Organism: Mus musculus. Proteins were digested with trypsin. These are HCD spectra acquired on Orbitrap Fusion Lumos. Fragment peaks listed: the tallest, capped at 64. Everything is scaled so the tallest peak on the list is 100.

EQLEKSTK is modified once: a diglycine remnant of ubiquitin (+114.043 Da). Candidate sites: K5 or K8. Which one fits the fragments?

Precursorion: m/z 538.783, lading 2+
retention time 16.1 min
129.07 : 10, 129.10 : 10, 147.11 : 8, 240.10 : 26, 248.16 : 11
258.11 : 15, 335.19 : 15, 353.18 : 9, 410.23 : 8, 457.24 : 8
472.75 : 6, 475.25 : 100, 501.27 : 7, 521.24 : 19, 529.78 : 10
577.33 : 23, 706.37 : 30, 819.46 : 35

It sits on K5: EQLEK(+114.04)STK. A fit to y1 at 147.11, y2 at 248.16 and y3 at 335.19 is obtained with K5 and not with K8.

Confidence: near certain, 99%
Explained peaks: y1-H2O = 129.10, y1 = 147.11, b2-H2O = 240.10, y2 = 248.16, b2 = 258.11, y3 = 335.19, b3-H2O = 353.18, y6++ = 410.23, prec-H2O++ = 529.78, y4 = 577.33, y5 = 706.37, y6 = 819.46